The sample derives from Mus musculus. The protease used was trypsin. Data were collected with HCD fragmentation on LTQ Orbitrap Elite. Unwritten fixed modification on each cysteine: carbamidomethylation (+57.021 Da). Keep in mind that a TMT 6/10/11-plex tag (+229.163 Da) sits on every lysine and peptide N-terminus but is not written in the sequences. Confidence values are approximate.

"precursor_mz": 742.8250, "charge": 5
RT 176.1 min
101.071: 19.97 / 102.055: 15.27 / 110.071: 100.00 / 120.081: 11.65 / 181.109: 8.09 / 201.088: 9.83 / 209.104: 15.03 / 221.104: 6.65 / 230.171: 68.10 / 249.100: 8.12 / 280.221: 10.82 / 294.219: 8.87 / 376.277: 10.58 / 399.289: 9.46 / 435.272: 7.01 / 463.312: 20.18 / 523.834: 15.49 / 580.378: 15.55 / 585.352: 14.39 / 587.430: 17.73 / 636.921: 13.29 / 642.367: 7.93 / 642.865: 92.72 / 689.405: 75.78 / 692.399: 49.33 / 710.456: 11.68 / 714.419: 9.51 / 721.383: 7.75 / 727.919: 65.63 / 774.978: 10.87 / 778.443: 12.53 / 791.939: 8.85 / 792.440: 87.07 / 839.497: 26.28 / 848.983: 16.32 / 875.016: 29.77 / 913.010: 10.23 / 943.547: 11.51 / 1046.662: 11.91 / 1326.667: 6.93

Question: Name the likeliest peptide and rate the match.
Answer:
- KPLQEDDVAEIQHAEEFLIKPESK, 0.99

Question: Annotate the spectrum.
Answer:
immonium H: 110.07
b7++: 642.87
b10++: 792.44
y4+: 689.41
tag ion: 230.17
b9++: 727.92
b8++: 692.40
y11++: 875.02
y10++: 839.50
y2+: 463.31
immonium Q: 101.07
b1+: 587.43
b11++: 848.98
y6++: 580.38
y5++: 523.83
immonium E: 102.06
int. HA: 209.10
b6++: 585.35
y7++: 636.92
y5+: 1046.66
y8++: 710.46
immonium F: 120.08
y12++: 943.55
y9++: 774.98
y1+: 376.28
b12++: 913.01
int. AE: 201.09
b3++: 399.29
b1++: 294.22
int. HA-CO: 181.11
b15+++: 721.38

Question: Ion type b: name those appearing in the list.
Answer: b1, b3, b6, b7, b8, b9, b10, b11, b12 and b15.

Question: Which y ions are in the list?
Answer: y1, y2, y4, y5, y6, y7, y8, y9, y10, y11 and y12.